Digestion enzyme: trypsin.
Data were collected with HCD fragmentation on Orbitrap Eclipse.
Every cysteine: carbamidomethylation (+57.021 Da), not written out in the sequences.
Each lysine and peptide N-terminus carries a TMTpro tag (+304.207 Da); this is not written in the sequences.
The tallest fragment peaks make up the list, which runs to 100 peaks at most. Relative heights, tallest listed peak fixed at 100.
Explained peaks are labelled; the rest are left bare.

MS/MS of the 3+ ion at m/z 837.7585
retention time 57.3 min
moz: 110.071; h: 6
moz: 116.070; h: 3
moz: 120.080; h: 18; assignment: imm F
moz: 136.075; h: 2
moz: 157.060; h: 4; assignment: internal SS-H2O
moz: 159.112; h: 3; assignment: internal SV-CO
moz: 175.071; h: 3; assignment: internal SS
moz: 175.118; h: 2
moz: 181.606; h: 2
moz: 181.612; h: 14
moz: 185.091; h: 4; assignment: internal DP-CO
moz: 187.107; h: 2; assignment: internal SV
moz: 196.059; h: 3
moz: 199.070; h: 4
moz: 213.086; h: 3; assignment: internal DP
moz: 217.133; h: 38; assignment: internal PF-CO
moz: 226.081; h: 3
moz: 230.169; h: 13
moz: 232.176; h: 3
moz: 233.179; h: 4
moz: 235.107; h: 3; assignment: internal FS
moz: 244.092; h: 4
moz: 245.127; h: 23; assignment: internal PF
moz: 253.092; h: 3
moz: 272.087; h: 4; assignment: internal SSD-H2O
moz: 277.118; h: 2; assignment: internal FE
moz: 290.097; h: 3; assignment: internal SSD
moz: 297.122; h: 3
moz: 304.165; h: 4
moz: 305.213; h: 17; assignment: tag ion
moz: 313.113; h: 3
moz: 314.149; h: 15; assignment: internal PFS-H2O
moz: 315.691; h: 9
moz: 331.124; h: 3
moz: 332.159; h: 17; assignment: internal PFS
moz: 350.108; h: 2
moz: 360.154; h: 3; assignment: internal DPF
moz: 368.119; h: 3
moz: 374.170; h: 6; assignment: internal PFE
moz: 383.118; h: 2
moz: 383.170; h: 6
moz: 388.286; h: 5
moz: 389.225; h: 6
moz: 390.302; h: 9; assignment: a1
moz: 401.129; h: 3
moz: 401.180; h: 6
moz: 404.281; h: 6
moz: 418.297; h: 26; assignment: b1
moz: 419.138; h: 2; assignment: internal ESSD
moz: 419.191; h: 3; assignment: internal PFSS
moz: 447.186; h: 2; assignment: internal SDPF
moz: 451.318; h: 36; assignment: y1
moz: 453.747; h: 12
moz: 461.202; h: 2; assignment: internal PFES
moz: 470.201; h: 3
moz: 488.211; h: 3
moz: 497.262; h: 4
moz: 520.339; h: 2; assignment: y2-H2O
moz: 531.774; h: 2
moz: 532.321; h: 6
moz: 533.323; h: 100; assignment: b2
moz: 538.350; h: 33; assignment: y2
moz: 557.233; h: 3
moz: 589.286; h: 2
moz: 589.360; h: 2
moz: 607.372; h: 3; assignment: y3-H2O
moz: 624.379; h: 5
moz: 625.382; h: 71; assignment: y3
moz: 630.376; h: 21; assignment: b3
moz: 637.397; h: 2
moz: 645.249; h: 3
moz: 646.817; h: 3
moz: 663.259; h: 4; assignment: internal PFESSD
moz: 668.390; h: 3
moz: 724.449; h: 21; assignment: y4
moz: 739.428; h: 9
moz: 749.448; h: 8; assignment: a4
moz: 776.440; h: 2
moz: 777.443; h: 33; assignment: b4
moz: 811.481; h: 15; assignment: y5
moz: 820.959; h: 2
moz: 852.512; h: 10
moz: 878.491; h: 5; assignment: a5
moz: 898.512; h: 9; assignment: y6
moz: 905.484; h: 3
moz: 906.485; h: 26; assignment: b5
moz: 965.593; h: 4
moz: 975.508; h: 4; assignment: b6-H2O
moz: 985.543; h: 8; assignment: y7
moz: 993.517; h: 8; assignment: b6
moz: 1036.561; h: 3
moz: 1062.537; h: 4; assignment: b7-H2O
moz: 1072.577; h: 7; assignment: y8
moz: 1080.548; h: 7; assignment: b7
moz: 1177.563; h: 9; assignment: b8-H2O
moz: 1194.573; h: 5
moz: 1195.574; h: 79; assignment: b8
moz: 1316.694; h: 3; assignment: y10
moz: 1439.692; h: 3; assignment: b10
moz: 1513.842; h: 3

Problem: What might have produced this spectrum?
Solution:
#1 LDPFESSDPFSSSSVSSK (prob. 99%)

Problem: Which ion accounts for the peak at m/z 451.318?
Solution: The ion observed at m/z 451.318 is y1. It represents the last residue (K), charge 1+.

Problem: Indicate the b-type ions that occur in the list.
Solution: b1, b2, b3, b4, b5, b6, b7, b8 and b10.